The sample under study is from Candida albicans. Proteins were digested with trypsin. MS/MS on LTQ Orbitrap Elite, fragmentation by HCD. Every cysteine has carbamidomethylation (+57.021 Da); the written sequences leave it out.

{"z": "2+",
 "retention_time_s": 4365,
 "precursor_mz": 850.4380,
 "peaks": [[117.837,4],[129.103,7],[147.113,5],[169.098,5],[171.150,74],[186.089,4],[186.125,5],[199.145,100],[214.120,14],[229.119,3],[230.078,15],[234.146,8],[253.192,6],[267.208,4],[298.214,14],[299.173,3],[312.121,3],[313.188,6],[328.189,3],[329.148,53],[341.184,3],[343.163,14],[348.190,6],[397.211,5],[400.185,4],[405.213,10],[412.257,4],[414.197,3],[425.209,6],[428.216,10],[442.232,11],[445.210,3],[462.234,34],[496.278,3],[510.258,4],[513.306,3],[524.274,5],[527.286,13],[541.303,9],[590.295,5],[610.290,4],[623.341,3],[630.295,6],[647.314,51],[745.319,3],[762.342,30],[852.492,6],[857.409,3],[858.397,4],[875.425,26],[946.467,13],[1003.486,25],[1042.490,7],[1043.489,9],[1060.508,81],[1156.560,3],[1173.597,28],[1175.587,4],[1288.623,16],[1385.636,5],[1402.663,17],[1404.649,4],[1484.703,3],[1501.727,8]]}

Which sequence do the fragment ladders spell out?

From precursor m/z 850.4380 and charge 2+, the neutral mass comes to 1698.861 Da.

Beginning at water plus a proton (19.018), read the y ions from the C-terminus:
y1 147.113: +128.095 = K
y2 234.146: +87.033 = S
y3 348.190: +114.044 = N
y4 405.213: +57.023 = G
y5 462.234: +57.021 = G
y6 590.295: +128.061 = Q
y7 647.314: +57.019 = G
y8 762.342: +115.028 = D
y9 875.425: +113.083 = L/I
y10 946.467: +71.042 = A
y11 1003.486: +57.019 = G
y12 1060.508: +57.022 = G
y13 1173.597: +113.089 = L/I
y14 1288.623: +115.026 = D
y15 1402.663: +114.040 = N
y16 1501.727: +99.064 = V
The gap from the last y ion to the whole peptide (MH+) is 198.14, which corresponds to a gap consistent with V + V

b series (read from the N-terminus; start 1.007, a proton):
b2 199.145: +198.138 = a gap consistent with V + V
b3 298.214: +99.069 = V
b4 412.257: +114.043 = N
b5 527.286: +115.029 = D

Together the steps give <198.138>VNDLGGALDGQGGNSK, with each open stretch written as its mass. Each L may be isoleucine.

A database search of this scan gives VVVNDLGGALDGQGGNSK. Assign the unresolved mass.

198.138 Da is VV, whose residues add up to 198.137.
Its calculated mass is 1698.854 Da, and the precursor gives 1698.861.

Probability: 99%
What each peak is:
| m/z | ion |
|---|---|
| 129.103 | y1-H2O |
| 147.113 | y1 |
| 171.150 | a2 |
| 186.089 | internal GQ |
| 186.125 | internal VN-CO |
| 199.145 | b2 |
| 214.120 | internal VN |
| 229.119 | internal DL |
| 230.078 | internal ND |
| 234.146 | y2 |
| 298.214 | b3 |
| 299.173 | internal LGGA |
| 313.188 | internal VVN |
| 329.148 | internal VND |
| 343.163 | internal NDL |
| 348.190 | y3 |
| 400.185 | internal NDLG |
| 405.213 | y4 |
| 412.257 | b4 |
| 428.216 | internal VVND |
| 442.232 | internal VNDL |
| 445.210 | y5-NH3 |
| 462.234 | y5 |
| 510.258 | b5-NH3 |
| 527.286 | b5 |
| 590.295 | y6 |
| 623.341 | b6-NH3 |
| 647.314 | y7 |
| 745.319 | y8-NH3 |
| 762.342 | y8 |
| 857.409 | y9-H2O |
| 858.397 | y9-NH3 |
| 875.425 | y9 |
| 946.467 | y10 |
| 1003.486 | y11 |
| 1042.490 | y12-H2O |
| 1043.489 | y12-NH3 |
| 1060.508 | y12 |
| 1156.560 | y13-NH3 |
| 1173.597 | y13 |
| 1288.623 | y14 |
| 1385.636 | y15-NH3 |
| 1402.663 | y15 |
| 1484.703 | y16-NH3 |
| 1501.727 | y16 |